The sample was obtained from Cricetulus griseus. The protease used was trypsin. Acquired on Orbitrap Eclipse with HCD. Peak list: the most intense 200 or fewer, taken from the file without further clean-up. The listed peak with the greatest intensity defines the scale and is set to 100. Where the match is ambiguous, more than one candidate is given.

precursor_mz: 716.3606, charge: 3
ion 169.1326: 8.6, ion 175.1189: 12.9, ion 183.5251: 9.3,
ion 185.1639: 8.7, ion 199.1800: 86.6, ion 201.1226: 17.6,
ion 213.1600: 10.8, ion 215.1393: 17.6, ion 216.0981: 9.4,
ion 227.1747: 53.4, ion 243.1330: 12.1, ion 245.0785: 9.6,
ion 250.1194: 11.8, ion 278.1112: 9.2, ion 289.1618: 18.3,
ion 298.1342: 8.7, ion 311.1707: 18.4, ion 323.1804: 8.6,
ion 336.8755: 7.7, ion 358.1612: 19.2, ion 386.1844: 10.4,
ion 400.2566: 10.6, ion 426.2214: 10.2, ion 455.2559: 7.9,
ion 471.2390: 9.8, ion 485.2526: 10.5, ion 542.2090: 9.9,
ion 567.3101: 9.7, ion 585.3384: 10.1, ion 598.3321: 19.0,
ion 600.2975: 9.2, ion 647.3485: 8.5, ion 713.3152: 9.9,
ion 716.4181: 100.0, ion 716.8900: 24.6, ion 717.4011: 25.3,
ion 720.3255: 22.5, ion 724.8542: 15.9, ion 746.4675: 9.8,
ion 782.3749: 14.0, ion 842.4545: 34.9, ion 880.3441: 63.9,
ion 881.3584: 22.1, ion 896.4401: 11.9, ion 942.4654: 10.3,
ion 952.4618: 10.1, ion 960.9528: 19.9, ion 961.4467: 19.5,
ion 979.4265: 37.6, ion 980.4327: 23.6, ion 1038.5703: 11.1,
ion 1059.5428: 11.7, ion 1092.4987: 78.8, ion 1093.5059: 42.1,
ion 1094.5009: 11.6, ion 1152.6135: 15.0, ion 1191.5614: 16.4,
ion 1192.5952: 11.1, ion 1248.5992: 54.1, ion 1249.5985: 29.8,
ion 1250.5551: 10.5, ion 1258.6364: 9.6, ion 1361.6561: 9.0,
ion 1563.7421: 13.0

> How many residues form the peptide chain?
Length: 18 residues.

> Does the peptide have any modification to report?
Yes; carbamidomethylation on C13.

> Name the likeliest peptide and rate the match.
1. ILEDLDSLGVLVC(+57.02)YMHNR [confident]

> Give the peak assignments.
175.1189	y_1
185.1639	internal VL-28
199.1800	a_2
201.1226	internal SL
213.1600	internal VL
215.1393	internal LE-28
227.1747	b_2
243.1330	internal LE
245.0785	internal ED
289.1618	y_2
358.1612	internal LED
426.2214	y_3
471.2390	b_4
720.3255	y_5
724.8542	y_12(2+)
782.3749	y_13(2+)
880.3441	y_6
896.4401	y_15(2+)
960.9528	y_16(2+)
961.4467	y_16(2+) iso1
979.4265	y_7
980.4327	y_7 iso1
1092.4987	y_8
1093.5059	y_8 iso1
1094.5009	y_8 iso2
1191.5614	y_9
1248.5992	y_10
1249.5985	y_10 iso1
1563.7421	y_13

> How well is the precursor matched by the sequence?
The theoretical value, m/z 716.3590, yields a relative error of +2.3 ppm.

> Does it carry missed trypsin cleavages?
None were missed.

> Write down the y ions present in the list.
y1, y2, y3, y5, y6, y7, y8, y9, y10, y12, y13, y15 and y16.

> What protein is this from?
Acyl-coenzyme A thioesterase 9 (H671_xg20731, A0A061HZ82), residues 143 to 160 (other genes whose proteins hold it: 1).